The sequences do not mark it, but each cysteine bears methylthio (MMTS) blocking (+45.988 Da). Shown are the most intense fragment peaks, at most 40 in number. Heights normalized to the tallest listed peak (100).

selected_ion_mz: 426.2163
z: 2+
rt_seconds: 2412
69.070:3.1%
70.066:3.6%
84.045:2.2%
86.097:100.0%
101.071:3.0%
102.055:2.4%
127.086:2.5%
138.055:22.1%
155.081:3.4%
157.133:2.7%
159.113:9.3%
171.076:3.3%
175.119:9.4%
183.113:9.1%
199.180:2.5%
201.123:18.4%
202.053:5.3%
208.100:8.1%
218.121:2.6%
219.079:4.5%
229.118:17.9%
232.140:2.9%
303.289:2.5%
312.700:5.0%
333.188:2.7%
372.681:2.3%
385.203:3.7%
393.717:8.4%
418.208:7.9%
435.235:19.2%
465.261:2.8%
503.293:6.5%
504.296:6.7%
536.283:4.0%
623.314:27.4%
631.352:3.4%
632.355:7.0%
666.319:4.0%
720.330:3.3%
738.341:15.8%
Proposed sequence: IDSTPYR
Confidence: 99%
Modifications: none | Precursor error: -0.5 ppm | Backbone bonds with an ion: 5 of 6 | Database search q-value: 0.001 | Source protein: Small ribosomal subunit protein eS8 (Rps8, P62242) | Location: 104-110 | Protein's organism: Mus musculus | Observed mass: 850.418 Da | Cleavage: one end was not made by the enzyme
Peak labels: immonium P (70.066), immonium L/I (86.097), y_1 (175.119), a_2 (201.123), b_2 (229.118), y_3-NH3 (418.208), y_3 (435.235), y_4 (536.283), y_5 (623.314), y_6-H2O (720.330), y_6 (738.341)

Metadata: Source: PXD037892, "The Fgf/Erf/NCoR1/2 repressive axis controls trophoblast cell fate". Sampled organism(s): Mus musculus. Recorded for this sample: strain: TSGFP trophoblast stem cell line; material: trophoblast stem cells; genotype: Tbl1x-3xFlag overexpression; treatment: PD0325901; dose: 3 µM; extract: anti-FLAG co-immunoprecipitation of nuclear extract, on-bead digest; method: Q Exactive HF. The digesting enzyme was trypsin. Method used for fragmentation: HCD.